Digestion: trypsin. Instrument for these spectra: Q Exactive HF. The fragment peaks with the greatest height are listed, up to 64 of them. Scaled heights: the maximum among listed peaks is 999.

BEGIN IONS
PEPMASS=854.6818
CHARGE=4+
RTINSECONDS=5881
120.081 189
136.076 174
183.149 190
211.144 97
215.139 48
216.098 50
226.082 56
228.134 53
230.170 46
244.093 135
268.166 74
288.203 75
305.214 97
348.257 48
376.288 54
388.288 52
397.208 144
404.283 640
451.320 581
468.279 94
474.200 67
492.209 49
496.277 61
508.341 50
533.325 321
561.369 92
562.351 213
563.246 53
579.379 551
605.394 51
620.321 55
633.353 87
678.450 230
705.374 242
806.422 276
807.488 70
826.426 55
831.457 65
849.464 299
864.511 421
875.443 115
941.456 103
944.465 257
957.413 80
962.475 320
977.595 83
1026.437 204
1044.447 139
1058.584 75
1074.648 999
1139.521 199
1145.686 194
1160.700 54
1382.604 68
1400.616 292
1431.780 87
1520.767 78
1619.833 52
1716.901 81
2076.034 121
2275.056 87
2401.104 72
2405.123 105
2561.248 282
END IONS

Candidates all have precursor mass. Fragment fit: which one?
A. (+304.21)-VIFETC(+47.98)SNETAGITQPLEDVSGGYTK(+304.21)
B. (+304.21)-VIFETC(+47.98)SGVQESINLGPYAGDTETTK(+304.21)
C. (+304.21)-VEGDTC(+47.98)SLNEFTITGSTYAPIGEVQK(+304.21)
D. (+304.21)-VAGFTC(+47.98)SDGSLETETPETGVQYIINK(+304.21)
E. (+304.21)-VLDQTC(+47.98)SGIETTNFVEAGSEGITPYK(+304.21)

C, that is, (+304.21)-VEGDTC(+47.98)SLNEFTITGSTYAPIGEVQK(+304.21). b and y ions matched to peaks: 3 for A, 2 for B, 15 for C, 3 for D and 2 for E.

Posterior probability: 90%
Ion assignments: {"1074.648": "y7", "404.283": "b1", "451.320": "y1", "579.379": "y2", "864.511": "y5", "533.325": "b2", "1400.616": "b10", "806.422": "b5", "705.374": "b4", "678.450": "y3", "562.351": "a3", "1026.437": "b7-H2O", "1139.521": "b8-H2O", "1145.686": "y8", "183.149": "internal PI-CO", "120.081": "immonium F", "136.076": "immonium Y", "397.208": "internal PIGE", "1044.447": "b7", "244.093": "internal NE", "211.144": "internal PI", "305.214": "intact tag", "561.369": "y2-H2O", "977.595": "y6", "957.413": "b6", "268.166": "internal PIG", "807.488": "y4", "1382.604": "b10-H2O", "496.277": "internal PIGEV", "226.082": "internal NE-H2O", "376.288": "a1", "228.134": "internal LN", "216.098": "internal NE-CO", "492.209": "internal NEFT", "215.139": "internal TI"}